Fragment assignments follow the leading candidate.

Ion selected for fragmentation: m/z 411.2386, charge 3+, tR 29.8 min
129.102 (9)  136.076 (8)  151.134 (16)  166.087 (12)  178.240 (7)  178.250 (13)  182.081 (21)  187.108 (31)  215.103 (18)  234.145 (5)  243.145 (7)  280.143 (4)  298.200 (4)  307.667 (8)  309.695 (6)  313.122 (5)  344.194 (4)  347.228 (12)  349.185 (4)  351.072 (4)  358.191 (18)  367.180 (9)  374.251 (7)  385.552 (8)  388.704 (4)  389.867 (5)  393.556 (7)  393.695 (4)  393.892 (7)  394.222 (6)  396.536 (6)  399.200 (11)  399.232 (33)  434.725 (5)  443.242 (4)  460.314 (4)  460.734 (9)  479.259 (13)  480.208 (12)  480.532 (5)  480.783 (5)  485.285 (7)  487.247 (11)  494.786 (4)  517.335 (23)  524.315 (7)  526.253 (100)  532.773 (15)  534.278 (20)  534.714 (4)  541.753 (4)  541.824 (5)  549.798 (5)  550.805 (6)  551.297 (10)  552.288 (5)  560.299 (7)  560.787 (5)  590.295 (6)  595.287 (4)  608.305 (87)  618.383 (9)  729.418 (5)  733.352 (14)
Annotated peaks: y1-H2O 129.102; y2 234.145; b4++ 243.145; b5++ 307.667; y6++ 309.695; y3 347.228; b6-H2O++ 349.185; b6++ 358.191; b8++ 443.242; y4 460.314; b4 485.285; y9++ 494.786; y5 517.335; y6 618.383; y7-H2O 729.418
Proposed sequence: SRLQETGLLSK
Conf.: high, 99%
Mods: none
Molecular formula: C52H94N16O18
Monoisotopic mass: 1230.6932 Da
Precursor error: +0.6 ppm
Intensity explained: 17%
Cleavages seen: 7 of 10
Protein: Histone deacetylase 5 (HDAC5, Q9UQL6)
Organism: Homo sapiens
Observed mass: 1230.694 Da
Stretches of unproven order: S1-R2, L3-Q4, S10-K11

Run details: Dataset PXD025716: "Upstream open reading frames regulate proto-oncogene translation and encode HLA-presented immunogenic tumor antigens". The sample derives from Homo sapiens. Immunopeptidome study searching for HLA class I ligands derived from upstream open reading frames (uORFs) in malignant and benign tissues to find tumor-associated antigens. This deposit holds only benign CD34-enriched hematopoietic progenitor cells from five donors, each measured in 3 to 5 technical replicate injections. Sample conditions: material: CD34-enriched hematopoietic progenitor cells from mobilized blood; clinical group: benign (no hematological malignancy); extract: HLA class I peptides (W6/32 immunoaffinity); method: nano-LC-MS/MS, Orbitrap Fusion Lumos, CID, positive. The peptides were measured without protease digestion. MS/MS fragmentation: CID.